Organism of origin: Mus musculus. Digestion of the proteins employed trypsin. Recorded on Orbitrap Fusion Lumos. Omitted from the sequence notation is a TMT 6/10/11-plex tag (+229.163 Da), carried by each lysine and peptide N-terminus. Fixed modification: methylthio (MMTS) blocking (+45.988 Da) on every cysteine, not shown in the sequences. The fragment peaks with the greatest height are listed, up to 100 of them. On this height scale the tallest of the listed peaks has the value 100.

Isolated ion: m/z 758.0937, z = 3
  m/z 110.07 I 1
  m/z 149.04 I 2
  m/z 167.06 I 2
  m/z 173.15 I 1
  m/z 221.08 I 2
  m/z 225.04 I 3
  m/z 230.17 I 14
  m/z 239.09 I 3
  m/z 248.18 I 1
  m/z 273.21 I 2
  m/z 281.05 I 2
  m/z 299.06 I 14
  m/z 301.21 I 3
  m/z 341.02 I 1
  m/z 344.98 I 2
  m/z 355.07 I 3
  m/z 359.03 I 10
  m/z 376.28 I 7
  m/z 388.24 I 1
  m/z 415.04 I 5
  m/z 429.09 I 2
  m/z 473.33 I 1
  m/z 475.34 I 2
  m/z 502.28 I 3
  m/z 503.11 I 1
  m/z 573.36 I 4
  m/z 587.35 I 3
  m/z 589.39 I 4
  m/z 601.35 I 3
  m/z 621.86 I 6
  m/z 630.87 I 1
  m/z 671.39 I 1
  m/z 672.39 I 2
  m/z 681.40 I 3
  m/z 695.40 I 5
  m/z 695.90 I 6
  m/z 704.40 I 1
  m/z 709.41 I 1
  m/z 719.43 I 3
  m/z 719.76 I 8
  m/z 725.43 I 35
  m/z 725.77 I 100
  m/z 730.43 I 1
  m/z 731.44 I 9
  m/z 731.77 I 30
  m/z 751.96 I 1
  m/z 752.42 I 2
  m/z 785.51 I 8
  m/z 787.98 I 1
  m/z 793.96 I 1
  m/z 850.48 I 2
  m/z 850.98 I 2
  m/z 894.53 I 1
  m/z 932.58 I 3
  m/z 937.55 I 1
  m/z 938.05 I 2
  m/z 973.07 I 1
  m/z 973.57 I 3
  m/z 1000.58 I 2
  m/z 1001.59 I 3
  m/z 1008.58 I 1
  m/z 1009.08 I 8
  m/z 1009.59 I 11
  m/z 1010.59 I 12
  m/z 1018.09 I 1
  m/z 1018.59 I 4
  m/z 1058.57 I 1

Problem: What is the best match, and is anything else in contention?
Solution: {"ASNVAGSKS[Phospho]FPVNVK": "95%", "ASNVAGS[Phospho]KSFPVNVK": "5%"}
The peaks do not settle the modification site.

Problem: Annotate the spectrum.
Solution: 230.17 = whole tag, 273.21 = a(1), 301.21 = b(1), 376.28 = y(1), 388.24 = b(2), 475.34 = y(2), 502.28 = b(3), 573.36 = a(4), 587.35 = b(8) 2+, 589.39 = y(3), 601.35 = b(4), 621.86 = b(9)-H3PO4 2+, 672.39 = b(5), 695.40 = b(10)-H3PO4 2+, 695.90 = b(10)-H3PO4 2+ isotope, 725.43 = p-H3PO4 3+, 751.96 = y(10)-H3PO4 2+, 752.42 = p-NH3 3+, 785.51 = y(5), 850.48 = b(13)-H3PO4 2+, 850.98 = b(13)-H3PO4 2+ isotope, 932.58 = y(6), 937.55 = y(14)-H3PO4 2+, 938.05 = y(14)-H3PO4 2+ isotope, 1001.59 = y(7)-H3PO4